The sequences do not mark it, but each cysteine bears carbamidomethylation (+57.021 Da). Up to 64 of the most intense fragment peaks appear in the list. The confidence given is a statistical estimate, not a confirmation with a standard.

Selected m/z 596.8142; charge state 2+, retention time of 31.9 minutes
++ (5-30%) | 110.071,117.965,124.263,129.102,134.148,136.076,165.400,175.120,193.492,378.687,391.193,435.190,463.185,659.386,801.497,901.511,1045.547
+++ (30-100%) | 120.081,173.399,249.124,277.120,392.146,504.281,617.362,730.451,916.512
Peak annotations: y1+ at 175.120, y3+ at 391.193, y4+ at 504.281, y5+ at 617.362, y6+ at 730.451, y7+ at 801.497, y8+ at 916.512, y9+ at 1045.547, b2+ at 277.120, b3+ at 392.146, b4+ at 463.185, a2+ at 249.124, a4+ at 435.190, imm(F) at 120.081
Candidate peptides:
* FEDAIIISER 0.99
Modifications: none; Chemical formula: C53H85N13O18; Calculated mass: 1191.6136 Da; Bonds covered: 8 of 9; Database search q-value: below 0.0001; From protein: DNA-directed RNA polymerase subunit beta (rpoB, A0A0D8FWV3); Location: 722-731; Observed mass: 1191.614 Da; Specificity: one end was not made by the enzyme

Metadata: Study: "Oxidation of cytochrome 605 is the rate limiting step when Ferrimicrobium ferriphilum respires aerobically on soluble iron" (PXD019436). The analysed material came from Ferrimicrobium acidiphilum DSM 19497. The sample: run type: fraction series; strain: DSM 19497; material: cells; fraction: basic reverse phase fraction 06. The digestion used trypsin. The instrument in this experiment was Orbitrap Fusion; ions were fragmented by HCD.